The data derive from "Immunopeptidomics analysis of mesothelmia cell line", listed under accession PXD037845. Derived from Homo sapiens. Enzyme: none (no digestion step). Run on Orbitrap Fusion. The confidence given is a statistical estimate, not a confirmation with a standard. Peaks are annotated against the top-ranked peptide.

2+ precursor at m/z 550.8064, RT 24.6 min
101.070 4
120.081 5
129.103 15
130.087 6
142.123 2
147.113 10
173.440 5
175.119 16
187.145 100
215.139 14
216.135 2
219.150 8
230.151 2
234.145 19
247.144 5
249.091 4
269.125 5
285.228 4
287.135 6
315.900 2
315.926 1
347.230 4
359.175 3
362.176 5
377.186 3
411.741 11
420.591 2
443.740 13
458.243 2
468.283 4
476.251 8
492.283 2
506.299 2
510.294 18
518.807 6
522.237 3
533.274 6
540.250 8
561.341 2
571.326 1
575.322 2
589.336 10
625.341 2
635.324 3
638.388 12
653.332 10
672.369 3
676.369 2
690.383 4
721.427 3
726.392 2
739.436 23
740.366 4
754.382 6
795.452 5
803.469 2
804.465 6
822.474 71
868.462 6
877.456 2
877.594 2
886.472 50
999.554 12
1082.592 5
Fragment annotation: {"y1+ +K": 147.113, "y2+ +S": 234.145, "y3+ +I": 347.230, "y4+ +Y": 510.294, "y5+ +K": 638.388, "y6+ +T": 739.436, "y7+ +M[Oxidation]": 886.472, "y7++": 443.740, "y8+ +I": 999.554, "b2+ +TI": 215.139, "b3+ +M[Oxidation]": 362.176, "b6+ +TKY": 754.382, "y1-H2O+": 129.103, "y1-NH3+": 130.087, "y2-H2O+": 216.135, "y4-H2O+": 492.283, "y6-H2O+": 721.427, "y7-CH4SO+": 822.474, "y7-H2O+": 868.462, "y7-CH4SO++": 411.741, "b6-CH4SO+": 690.383, "b7-CH4SO+": 803.469, "a2+": 187.145, "prec-CH4SO++": 518.807, "internal-TK": 230.151, "internal-M[Oxidation]T": 249.091, "internal-M[Oxidation]TK-H2O": 359.175, "internal-M[Oxidation]TK": 377.186, "internal-TKYI": 506.299, "internal-M[Oxidation]TKY": 540.250}
Putative peptide: TIM[Oxidation]TKYISK
Confidence in the match: 99%
Could also be: n/a
Mods: oxidation on M3; Chemical formula: C49H85N11O15S; Precursor error: +3.2 ppm; Explained intensity: 75%; Bond coverage: 8 of 8; From protein: Calcium-binding protein 39 (CAB39, Q9Y376); Position in protein: 244-252; Species: Homo sapiens; Observed mass: 1099.598 Da; Stretches of unproven order: none